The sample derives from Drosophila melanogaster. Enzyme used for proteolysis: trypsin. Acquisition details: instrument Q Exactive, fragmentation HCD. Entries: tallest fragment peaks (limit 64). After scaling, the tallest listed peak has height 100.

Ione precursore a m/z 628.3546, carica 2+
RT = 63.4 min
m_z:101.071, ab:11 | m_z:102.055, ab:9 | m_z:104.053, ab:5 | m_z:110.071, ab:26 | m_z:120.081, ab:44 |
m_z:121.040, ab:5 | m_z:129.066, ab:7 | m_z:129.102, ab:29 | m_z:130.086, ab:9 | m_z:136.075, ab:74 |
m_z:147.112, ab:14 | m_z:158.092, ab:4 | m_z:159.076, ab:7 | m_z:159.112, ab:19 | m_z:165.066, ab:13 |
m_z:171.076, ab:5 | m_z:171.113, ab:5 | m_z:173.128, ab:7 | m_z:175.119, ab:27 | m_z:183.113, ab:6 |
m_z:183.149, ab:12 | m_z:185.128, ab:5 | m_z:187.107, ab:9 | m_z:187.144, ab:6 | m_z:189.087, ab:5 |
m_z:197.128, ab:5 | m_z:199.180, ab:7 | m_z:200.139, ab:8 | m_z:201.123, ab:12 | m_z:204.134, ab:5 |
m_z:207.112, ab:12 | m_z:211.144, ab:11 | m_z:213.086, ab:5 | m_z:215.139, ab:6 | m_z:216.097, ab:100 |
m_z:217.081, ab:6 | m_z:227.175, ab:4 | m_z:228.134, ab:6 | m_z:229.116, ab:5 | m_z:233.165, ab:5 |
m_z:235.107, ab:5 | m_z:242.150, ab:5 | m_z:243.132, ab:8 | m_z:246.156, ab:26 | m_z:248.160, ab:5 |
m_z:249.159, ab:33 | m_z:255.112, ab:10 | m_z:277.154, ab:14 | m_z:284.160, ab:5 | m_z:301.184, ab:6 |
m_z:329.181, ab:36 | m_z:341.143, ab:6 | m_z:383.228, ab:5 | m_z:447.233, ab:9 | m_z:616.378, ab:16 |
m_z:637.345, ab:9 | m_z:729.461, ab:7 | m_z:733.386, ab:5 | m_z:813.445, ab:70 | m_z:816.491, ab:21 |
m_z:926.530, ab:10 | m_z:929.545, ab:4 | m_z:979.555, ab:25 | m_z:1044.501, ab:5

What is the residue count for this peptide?
The peptide has 10 residues.

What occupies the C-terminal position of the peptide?
Arginine (R).

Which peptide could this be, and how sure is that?
LYYSISLIQR, 0.99

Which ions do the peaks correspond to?
Q immonium 101.071; Y immonium 136.075; y1-NH3 158.092; y1 175.119; a2 249.159; b2 277.154; y5 616.378; y6 729.461; y7 816.491; y8 979.555

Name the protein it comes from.
GH02722p (Dmel\CG12123, Q9W3F5), residues 157 to 166.

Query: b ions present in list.
b2.

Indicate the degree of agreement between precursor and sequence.
That is an error of -2.0 ppm, since the calculated m/z is 628.3559.